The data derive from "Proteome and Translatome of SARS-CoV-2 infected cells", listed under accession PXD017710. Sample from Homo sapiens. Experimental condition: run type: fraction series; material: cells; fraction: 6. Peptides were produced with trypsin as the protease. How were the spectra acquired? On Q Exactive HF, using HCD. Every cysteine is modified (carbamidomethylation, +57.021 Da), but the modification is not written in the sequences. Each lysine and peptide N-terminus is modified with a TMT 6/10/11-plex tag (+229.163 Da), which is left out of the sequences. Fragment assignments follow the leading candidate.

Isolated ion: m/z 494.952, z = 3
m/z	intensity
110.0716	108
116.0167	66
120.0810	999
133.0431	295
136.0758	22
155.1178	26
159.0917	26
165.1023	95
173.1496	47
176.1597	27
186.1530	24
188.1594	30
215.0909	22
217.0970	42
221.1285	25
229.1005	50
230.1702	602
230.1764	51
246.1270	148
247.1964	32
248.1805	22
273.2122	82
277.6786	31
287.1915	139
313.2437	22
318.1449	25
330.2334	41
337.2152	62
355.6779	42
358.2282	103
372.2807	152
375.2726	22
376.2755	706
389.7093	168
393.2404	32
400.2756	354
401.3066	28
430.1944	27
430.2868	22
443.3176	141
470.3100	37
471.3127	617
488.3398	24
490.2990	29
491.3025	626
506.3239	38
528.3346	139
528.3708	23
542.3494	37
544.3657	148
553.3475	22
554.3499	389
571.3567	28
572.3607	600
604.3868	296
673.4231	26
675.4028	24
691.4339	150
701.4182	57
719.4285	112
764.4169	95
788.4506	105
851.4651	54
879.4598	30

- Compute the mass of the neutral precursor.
  It is 1481.834 Da, since (m/z − 1.00728) × 3 gives that value.

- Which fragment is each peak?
  120.0810 F immonium
133.0431 C(cam) immonium
230.1702 whole tag
287.1915 b(1)
372.2807 a(2)
376.2755 y(1)
400.2756 b(2)
443.3176 a(3)
471.3127 b(3)
491.3025 y(2)
544.3657 a(4)
554.3499 b(4)-H2O
572.3607 b(4)
604.3868 y(3)
691.4339 a(5)
701.4182 b(5)-H2O
719.4285 b(5)
764.4169 y(4)
851.4651 a(6)
879.4598 b(6)

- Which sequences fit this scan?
  GLATFCLDK
Reliability: almost certain

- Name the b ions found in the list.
  b1, b2, b3, b4, b5 and b6.

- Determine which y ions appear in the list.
  y1, y2, y3 and y4.

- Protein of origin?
  Membrane-associated progesterone receptor component 1 (PGRMC1, O00264), residues 124 to 132 (other genes whose proteins hold it: 1).